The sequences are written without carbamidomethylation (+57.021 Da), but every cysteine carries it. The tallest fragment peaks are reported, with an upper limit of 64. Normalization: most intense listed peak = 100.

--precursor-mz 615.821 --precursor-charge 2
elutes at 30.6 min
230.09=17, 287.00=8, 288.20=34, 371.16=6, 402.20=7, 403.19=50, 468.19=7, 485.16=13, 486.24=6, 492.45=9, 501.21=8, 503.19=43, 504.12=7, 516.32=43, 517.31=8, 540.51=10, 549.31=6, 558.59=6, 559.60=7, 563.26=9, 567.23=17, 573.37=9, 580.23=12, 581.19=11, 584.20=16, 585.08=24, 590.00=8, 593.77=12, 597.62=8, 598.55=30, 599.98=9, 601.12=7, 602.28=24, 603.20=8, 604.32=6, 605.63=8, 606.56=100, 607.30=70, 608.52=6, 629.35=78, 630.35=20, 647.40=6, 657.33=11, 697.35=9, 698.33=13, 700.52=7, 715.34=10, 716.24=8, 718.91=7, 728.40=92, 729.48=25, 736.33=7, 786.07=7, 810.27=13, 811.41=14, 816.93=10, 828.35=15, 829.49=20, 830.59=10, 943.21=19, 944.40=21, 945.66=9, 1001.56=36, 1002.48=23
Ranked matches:
- NDGN[Deamidated]TVLLDIR (prob. 98%)
Molecular formula: C51H87N15O20
Intensity explained: 65%
Cleavages seen: 8 of 10
Assigned peaks: 288.20: y2+, 403.19: y3+, 516.32: y4+, 629.35: y5+, 728.40: y6+, 829.49: y7+, 944.40: y8+, 1001.56: y9+, 230.09: b2+, 287.00: b3+, 402.20: b4+, 503.19: b5+, 602.28: b6+, 715.34: b7+, 828.35: b8+, 485.16: b5-H2O+, 584.20: b6-H2O+, 697.35: b7-H2O+, 698.33: b7-NH3+, 811.41: b8-NH3+, 606.56: precursor-H2O++, 504.12: b5+ iso1, 517.31: y4+ iso1, 603.20: b6+ iso1, 630.35: y5+ iso1, 729.48: y6+ iso1, 830.59: y7+ iso1, 1002.48: y9+ iso1

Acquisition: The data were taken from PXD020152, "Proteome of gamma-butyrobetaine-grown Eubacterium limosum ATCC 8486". Species of origin: Eubacterium limosum. Sample details: strain: ATCC 8486; genome: CP019962.1; material: cells; treatment: gamma-butyrobetaine as growth substrate; dose: 50 mM; medium: defined anaerobic low salt medium. Digest: trypsin. Run on Orbitrap Fusion. Fragment m/z values are accurate only to about 0.5.